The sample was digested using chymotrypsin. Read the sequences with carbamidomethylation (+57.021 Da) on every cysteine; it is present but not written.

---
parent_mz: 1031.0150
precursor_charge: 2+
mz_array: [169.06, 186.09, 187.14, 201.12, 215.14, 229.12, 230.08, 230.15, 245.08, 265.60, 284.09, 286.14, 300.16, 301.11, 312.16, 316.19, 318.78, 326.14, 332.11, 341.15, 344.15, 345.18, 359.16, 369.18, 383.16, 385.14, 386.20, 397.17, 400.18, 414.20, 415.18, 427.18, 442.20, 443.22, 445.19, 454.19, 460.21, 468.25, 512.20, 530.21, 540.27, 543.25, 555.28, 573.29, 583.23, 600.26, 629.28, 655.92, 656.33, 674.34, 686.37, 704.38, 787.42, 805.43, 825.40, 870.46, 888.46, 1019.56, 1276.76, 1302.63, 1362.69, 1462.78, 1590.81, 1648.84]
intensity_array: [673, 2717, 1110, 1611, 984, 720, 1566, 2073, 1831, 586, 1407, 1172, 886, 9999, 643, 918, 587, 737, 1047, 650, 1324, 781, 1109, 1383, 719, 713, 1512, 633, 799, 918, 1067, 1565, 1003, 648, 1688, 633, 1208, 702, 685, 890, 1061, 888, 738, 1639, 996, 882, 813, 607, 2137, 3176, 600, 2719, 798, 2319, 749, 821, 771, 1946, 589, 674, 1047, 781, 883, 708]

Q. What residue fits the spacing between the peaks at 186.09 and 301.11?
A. They sit 115.02 apart, and that matches aspartate (D) (residue mass 115.03).

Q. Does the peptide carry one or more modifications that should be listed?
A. No, there is none to report.

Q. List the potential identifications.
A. ANDLGEVDEVTITKDDTLL - 0.98

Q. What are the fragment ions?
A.
* 169.06 = b2-NH3
* 186.09 = b2
* 284.09 = b3-NH3
* 286.14 = int(DLG)
* 300.16 = int(LGE)
* 301.11 = b3
* 316.19 = int(TIT)
* 326.14 = int(EVD-H2O)
* 332.11 = int(DDT)
* 344.15 = int(EVD)
* 345.18 = int(TKD)
* 359.16 = int(KDD)
* 386.20 = a4
* 397.17 = b4-NH3
* 400.18 = int(NDLG)
* 414.20 = b4
* 415.18 = int(DLGE)
* 445.19 = int(DEVT)
* 454.19 = b5-NH3
* 460.21 = int(TKDD)
* 583.23 = b6-NH3
* 600.26 = b6
* 686.37 = y6-H2O
* 704.38 = y6
* 787.42 = y7-H2O
* 805.43 = y7
* 1019.56 = y9
* 1362.69 = y12
* 1590.81 = y14

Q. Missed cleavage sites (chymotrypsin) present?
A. Number missed: 2, directly after L4 and L18.

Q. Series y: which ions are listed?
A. y6, y7, y9, y12 and y14.